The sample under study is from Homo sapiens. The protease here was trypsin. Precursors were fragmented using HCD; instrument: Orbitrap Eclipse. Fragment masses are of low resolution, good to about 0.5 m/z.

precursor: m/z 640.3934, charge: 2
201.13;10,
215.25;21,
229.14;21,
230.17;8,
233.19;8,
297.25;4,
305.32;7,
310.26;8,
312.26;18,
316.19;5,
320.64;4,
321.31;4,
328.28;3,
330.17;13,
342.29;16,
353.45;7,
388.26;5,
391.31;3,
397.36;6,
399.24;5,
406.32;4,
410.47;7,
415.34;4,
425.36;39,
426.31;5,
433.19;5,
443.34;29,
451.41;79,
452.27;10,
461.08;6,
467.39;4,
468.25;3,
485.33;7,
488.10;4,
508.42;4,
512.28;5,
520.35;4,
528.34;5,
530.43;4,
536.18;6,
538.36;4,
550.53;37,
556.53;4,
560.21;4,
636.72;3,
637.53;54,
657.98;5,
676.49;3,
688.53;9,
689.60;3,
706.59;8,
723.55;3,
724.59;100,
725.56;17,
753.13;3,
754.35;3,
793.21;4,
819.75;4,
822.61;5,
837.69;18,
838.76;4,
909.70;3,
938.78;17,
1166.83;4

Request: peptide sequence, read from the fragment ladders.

Neutral mass 1278.772 Da (precursor m/z 640.3934, 2+).

From the C-terminus, the y series, with water plus one proton (19.018) as its origin:
y1 451.41: +432.39 = K(+304.21)
y2 550.53: +99.12 = V
y3 637.53: +87.00 = S
y4 724.59: +87.06 = S
y5 837.69: +113.10 = L/I
y6 938.78: +101.09 = T
y8 1166.83: +228.05 = a gap, perhaps D + L/I, or E + V, or M + P, or N + N
From the end of the y ladder to the whole peptide (MH+): 112.95 = L/I

From the N-terminus, the b series, with one proton (1.007) as its origin:
b2 229.14: +228.13 = a gap, perhaps D + L/I, or E + V, or M + P, or N + N
b3 342.29: +113.15 = L/I
b4 443.34: +101.05 = T
b5 556.53: +113.19 = L/I

Joining the ladders at b 229.14 and y 1166.83: 115.18 = D

IDITLSSVK[TMTpro] matches; calculated mass 1278.772 Da. Caveat: nothing in these steps tells L from I.

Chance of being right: 99%
Peak annotations:
mz,ion
201.13,a2+
229.14,b2+
342.29,b3+
415.34,a4+
425.36,b4-H2O+
426.31,b4-H2O+ isotope
443.34,b4+
451.41,y1+
452.27,y1+ isotope
538.36,b5-H2O+
550.53,y2+
556.53,b5+
637.53,y3+
706.59,y4-H2O+
724.59,y4+
725.56,y4+ isotope
837.69,y5+
838.76,y5+ isotope
938.78,y6+
1166.83,y8+